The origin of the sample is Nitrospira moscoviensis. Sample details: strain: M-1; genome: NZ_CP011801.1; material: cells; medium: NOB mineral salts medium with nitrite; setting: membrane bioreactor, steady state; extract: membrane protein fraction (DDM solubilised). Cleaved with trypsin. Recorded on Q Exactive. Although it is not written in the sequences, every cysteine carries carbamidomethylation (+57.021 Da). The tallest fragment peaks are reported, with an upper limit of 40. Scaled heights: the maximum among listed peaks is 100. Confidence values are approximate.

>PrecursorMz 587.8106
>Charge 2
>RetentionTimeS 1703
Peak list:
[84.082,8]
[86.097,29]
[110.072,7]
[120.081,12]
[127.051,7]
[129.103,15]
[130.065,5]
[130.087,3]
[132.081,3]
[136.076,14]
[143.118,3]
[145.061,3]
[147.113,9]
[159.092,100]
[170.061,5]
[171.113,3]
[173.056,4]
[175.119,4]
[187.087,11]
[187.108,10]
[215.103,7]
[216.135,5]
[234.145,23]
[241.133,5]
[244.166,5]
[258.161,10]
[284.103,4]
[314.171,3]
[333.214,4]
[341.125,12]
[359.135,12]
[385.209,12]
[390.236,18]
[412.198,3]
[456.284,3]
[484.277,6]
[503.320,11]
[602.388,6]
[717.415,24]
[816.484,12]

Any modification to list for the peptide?
Negative.

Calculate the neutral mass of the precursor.
It is 1173.607 Da, since (m/z − 1.00728) × 2 gives that value.

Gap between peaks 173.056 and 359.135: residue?
Gap of 186.079 observed, consistent with residue mass 186.079 for tryptophan (W).

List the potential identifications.
GDWVDVIGVSK
Probability: 99%

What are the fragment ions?
84.08 is imm(K-NH3); 86.10 is imm(L/I); 129.10 is y1-H2O; 130.09 is y1-NH3; 143.12 is internal IG-CO; 145.06 is a2; 147.11 is y1; 159.09 is imm(W); 171.11 is internal IG; 173.06 is b2; 187.11 is internal VS; 215.10 is internal VD; 216.14 is y2-H2O; 234.15 is y2; 314.17 is internal VDV; 333.21 is y3; 341.13 is b3-H2O; 359.14 is b3; 385.21 is internal DVIG; 390.24 is y4; 503.32 is y5; 602.39 is y6; 717.42 is y7; 816.48 is y8